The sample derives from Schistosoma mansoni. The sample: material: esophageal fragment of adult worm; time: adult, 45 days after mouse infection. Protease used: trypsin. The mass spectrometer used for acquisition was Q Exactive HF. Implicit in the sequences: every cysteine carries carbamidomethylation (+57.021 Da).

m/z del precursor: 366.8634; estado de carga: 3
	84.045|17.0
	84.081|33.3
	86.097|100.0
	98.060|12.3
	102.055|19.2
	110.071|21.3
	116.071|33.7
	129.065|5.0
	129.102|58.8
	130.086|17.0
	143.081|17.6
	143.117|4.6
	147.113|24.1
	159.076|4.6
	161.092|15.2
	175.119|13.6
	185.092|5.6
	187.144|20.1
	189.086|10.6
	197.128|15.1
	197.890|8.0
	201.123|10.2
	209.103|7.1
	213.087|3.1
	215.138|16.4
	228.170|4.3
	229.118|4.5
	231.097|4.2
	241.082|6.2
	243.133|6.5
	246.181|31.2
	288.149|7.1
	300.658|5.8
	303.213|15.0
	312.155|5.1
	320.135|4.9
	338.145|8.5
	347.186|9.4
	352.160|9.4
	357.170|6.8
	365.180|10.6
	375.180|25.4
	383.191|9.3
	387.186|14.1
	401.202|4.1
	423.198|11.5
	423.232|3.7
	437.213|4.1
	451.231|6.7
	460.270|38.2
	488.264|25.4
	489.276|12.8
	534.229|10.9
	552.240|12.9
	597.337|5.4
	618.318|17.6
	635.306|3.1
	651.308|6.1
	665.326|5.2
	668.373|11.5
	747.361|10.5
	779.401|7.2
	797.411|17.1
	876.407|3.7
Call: STIEAHVDVK
How sure: 99%
Not ruled out: none in contention
Elemental formula: C47H79N13O17 | Calculated monoisotopic mass: 1097.5717 Da | Share of listed intensity explained: 53% | Bond coverage: 7 of 9 | From protein: Small ribosomal subunit protein eS1 (G4M051) | Protein's organism: Schistosoma mansoni | Observed mass: 1097.568 Da
Ion assignments:
	84.045|17.0 [E-H2O immonium]
	84.081|33.3 [K-NH3 immonium]
	86.097|100.0 [L/I immonium]
	98.060|12.3 [?]
	102.055|19.2 [E immonium]
	110.071|21.3 [H immonium]
	116.071|33.7 [?]
	129.065|5.0 [?]
	129.102|58.8 [y1-H2O]
	130.086|17.0 [y1-NH3]
	143.081|17.6 [?]
	143.117|4.6 [?]
	147.113|24.1 [y1]
	159.076|4.6 [?]
	161.092|15.2 [a2]
	175.119|13.6 [?]
	185.092|5.6 [?]
	187.144|20.1 [?]
	189.086|10.6 [b2]
	197.128|15.1 [?]
	197.890|8.0 [?]
	201.123|10.2 [?]
	209.103|7.1 [?]
	213.087|3.1 [?]
	215.138|16.4 [?]
	228.170|4.3 [y2-H2O]
	229.118|4.5 [?]
	231.097|4.2 [?]
	241.082|6.2 [?]
	243.133|6.5 [?]
	246.181|31.2 [y2]
	288.149|7.1 [?]
	300.658|5.8 [?]
	303.213|15.0 [?]
	312.155|5.1 [?]
	320.135|4.9 [int. EAH-H2O]
	338.145|8.5 [int. EAH]
	347.186|9.4 [?]
	352.160|9.4 [int. HVD]
	357.170|6.8 [?]
	365.180|10.6 [?]
	375.180|25.4 [?]
	383.191|9.3 [?]
	387.186|14.1 [?]
	401.202|4.1 [?]
	423.198|11.5 [int. AHVD]
	423.232|3.7 [?]
	437.213|4.1 [int. EAHV]
	451.231|6.7 [int. IEAH]
	460.270|38.2 [y4]
	488.264|25.4 [?]
	489.276|12.8 [?]
	534.229|10.9 [?]
	552.240|12.9 [?]
	597.337|5.4 [y5]
	618.318|17.6 [?]
	635.306|3.1 [?]
	651.308|6.1 [?]
	665.326|5.2 [?]
	668.373|11.5 [y6]
	747.361|10.5 [?]
	779.401|7.2 [y7-H2O]
	797.411|17.1 [y7]
	876.407|3.7 [?]